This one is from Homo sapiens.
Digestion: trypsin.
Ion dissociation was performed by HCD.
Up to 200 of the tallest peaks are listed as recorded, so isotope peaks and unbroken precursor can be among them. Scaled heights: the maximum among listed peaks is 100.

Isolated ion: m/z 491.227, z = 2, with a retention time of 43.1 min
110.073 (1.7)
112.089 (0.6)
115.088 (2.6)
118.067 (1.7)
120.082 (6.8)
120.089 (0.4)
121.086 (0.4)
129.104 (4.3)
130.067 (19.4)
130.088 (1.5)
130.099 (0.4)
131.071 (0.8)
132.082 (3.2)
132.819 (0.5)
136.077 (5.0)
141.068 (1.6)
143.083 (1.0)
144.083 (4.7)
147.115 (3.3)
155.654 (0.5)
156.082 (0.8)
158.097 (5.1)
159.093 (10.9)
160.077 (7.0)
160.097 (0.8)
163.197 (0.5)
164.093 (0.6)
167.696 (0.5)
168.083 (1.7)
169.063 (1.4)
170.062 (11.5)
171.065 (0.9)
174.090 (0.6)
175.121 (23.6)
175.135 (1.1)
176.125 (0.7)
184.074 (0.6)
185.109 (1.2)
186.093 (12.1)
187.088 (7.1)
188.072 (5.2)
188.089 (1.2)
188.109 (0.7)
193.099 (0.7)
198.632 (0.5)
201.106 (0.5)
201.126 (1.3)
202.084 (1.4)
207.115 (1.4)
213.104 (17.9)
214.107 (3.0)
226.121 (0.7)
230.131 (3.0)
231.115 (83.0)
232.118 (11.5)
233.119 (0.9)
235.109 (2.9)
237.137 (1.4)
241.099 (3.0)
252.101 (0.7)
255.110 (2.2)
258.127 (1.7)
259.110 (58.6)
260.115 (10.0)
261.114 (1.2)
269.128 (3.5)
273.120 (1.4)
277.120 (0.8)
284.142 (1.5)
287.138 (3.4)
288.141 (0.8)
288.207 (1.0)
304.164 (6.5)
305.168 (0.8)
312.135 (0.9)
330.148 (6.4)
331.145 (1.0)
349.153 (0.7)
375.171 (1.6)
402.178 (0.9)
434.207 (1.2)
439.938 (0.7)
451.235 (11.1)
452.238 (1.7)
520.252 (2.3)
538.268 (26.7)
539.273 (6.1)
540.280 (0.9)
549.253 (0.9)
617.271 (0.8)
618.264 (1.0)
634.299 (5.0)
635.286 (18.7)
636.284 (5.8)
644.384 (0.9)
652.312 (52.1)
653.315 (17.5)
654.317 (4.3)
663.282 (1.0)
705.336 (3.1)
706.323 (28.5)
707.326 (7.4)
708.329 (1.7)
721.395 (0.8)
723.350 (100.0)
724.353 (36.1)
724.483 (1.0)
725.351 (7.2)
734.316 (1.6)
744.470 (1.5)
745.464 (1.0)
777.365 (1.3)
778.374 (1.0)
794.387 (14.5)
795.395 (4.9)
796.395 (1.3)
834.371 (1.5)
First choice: WAANSFER at M+1
ID confidence: very likely
Mods: none; Molecular formula: C44H61N13O13; Calculated monoisotopic mass: 979.4512 Da; Intensity explained: 66%; Neutral mass: 980.439 Da (M+1 peak); Residues the ladder does not order: none
Peak annotations: 723.350 y6+, 259.110 int FE-H2O, 652.312 y5+, 724.353 y6+ M+1, 706.323 y6-NH3+, 538.268 y4+, 175.121 y1+, 635.286 y5-NH3+, 653.315 y5+ M+1, 794.387 y7+, 451.235 y3+, 159.093 imm W, 260.115 int FE-H2O M+1, 707.326 y6-NH3+ M+1, 725.351 y6+ M+2, 120.082 imm F, 304.164 y2+, 539.273 y4+ M+1, 636.284 y5-NH3+ M+1, 158.097 y1-NH3+, 634.299 y5-H2O+, 795.395 y7+ M+1, 654.317 y5+ M+2, 287.138 y2-NH3+, 705.336 y6-H2O+, 230.131 a2+, 235.109 int SF, 115.088 int AA-CO, 520.252 y4-H2O+, 255.110 int ANS-H2O, 452.238 y3+ M+1, 258.127 b2+, 708.329 y6-NH3+ M+2, 207.115 int SF-CO, 273.120 int ANS, 202.084 int NS, 777.365 y7-NH3+, 796.395 y7+ M+2, 434.207 y3-NH3+, 331.145 int NSF-H2O, 778.374 y7-NH3+ M+1, 143.083 int AA, 540.280 y4+ M+2, 277.120 int FE, 288.141 y2-NH3+ M+1, 305.168 y2+ M+1, 160.097 imm W M+1, 349.153 int NSF, 176.125 y1+ M+1, 174.090 int NS-CO, 184.074 int NS-H2O, 112.089 imm R-NH3, 121.086 imm F M+1